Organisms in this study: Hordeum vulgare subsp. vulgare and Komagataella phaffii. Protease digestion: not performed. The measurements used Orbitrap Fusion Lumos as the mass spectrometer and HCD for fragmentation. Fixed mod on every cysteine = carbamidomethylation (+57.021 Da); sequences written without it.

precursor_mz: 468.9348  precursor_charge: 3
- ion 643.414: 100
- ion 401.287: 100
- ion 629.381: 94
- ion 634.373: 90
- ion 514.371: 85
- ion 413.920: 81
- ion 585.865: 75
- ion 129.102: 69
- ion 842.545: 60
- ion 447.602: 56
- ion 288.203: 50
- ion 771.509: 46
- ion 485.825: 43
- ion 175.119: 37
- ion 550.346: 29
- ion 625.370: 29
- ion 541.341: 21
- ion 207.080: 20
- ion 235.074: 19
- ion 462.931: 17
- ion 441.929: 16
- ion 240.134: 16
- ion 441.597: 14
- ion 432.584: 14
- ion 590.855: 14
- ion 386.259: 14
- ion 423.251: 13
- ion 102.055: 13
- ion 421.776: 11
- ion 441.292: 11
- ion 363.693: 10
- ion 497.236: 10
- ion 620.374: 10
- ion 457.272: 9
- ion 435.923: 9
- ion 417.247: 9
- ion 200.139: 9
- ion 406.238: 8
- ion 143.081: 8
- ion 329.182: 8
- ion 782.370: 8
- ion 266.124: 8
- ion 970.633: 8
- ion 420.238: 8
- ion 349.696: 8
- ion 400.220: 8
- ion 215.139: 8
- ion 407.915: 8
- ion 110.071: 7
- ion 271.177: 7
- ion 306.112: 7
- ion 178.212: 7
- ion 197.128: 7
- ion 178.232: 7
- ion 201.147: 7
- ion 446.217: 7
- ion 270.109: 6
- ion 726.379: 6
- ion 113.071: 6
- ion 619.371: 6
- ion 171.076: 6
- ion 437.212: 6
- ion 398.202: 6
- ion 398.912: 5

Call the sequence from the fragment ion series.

Precursor m/z 468.9348 at 3+ works out to 1403.783 Da neutral mass.

y-ion ladder, read starting at the C-terminus, from H2O plus a proton (19.018):
y1 175.119: +156.101 = R
y2 288.203: +113.084 = L/I
y3 401.287: +113.084 = L/I
y4 514.371: +113.084 = L/I
y5 643.414: +129.043 = E
y6 771.509: +128.095 = K
y7 842.545: +71.036 = A
y8 970.633: +128.088 = K
Last y -> MH+ (whole peptide): 434.16 = an unresolved gap

b ladder, starting at 1.007 for a proton, read from the N-terminus:
b2 235.074: +234.067 = possibly M(+15.99) + S
b3 306.112: +71.038 = A

Joining the ladders at b 306.112 and y 970.633: 129.05 = E

Sequence with mass gaps: {234.067}AEKAKELLLR. Each L may be isoleucine.

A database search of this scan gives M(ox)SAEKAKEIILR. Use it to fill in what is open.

M(ox)S accounts for the 234.067 gap (calc. 234.067).
Calculated mass 1403.781 Da; observed 1403.783 Da.

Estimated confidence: 99%
Peak labels: 175.119 y1 +R; 288.203 y2 +L; 401.287 y3 +I; 201.147 y3(2+); 514.371 y4 +I; 643.414 y5 +E; 771.509 y6 +K; 386.259 y6(2+); 842.545 y7 +A; 421.776 y7(2+); 970.633 y8 +K; 485.825 y8(2+); 550.346 y9(2+) +E; 585.865 y10(2+) +A; 629.381 y11(2+) +S; 235.074 b2 +M(ox)S; 306.112 b3 +A; 446.217 b8(2+); 271.177 y2-17; 541.341 y9-18(2+); 620.374 y11-18(2+); 171.076 b2-64; 437.212 b8-18(2+); 207.080 a2; 447.602 prec-64(3+); 462.931 prec-18(3+); 200.139 int. KA; 329.182 int. AEK; 400.220 int. AEKA; 102.055 imm. E